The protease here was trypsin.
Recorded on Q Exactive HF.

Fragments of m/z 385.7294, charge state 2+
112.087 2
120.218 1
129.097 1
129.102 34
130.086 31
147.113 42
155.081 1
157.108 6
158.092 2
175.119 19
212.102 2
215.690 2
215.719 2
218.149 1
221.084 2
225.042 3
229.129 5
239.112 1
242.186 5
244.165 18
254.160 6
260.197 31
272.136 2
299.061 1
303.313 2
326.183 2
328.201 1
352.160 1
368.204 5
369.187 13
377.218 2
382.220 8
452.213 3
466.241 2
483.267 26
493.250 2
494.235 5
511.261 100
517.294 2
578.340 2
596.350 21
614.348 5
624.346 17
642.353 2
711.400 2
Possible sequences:
#1 RPGAEIK	99%
Modifications: none | Calculated monoisotopic mass: 769.4446 Da | Precursor mass error: -0.5 ppm | Share of listed intensity explained: 76% | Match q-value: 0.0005 | Measured neutral mass: 769.444 Da | Stretches of unproven order: G3-A4
Peak annotations: 112.087 imm R-NH3 | 129.102 y1-H2O | 130.086 y1-NH3 | 147.113 y1 | 155.081 int(PG) | 242.186 y2-H2O | 254.160 b2 | 260.197 y2 | 377.218 prec-NH3++ | 382.220 b4 | 483.267 a5 | 493.250 b5-H2O | 494.235 b5-NH3 | 511.261 b5 | 517.294 y5 | 596.350 a6 | 614.348 y6 | 624.346 b6